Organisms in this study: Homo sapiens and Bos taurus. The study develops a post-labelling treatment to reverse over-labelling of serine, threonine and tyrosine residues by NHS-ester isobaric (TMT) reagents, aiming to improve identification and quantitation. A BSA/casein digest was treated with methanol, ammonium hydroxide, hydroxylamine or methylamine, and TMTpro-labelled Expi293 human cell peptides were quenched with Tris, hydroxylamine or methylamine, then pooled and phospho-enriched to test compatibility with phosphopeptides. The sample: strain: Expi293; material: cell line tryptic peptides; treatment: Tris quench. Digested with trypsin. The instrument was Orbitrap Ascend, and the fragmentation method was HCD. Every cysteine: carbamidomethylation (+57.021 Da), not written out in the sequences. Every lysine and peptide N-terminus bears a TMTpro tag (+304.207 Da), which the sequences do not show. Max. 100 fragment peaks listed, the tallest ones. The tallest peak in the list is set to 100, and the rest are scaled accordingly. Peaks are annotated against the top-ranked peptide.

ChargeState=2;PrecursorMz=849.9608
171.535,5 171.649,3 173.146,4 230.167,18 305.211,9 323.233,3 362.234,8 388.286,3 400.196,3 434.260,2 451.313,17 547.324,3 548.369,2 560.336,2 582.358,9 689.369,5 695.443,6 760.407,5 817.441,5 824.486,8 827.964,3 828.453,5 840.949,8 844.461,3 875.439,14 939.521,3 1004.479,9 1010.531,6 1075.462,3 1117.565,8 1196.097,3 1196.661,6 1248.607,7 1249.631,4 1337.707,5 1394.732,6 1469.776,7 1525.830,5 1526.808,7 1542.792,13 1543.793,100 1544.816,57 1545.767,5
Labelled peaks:
451.313 y1
582.358 y2
695.443 y3
824.486 y4
939.521 y5
1010.531 y6
1337.707 y9
362.234 b1
560.336 b3
689.369 b4
760.407 b5
875.439 b6
1004.479 b7
1117.565 b8
1248.607 b9
840.949 precursor-H2O 2+
305.211 intact tag
Candidates:
#1 GPTEADELMK - 99%
Formula: C61[13C]14H125N13[15N]4O24S; Share of listed intensity explained: 32%; Cleavages seen: 8 of 9; Observed mass: 1697.907 Da; Stretches of unproven order: P2-T3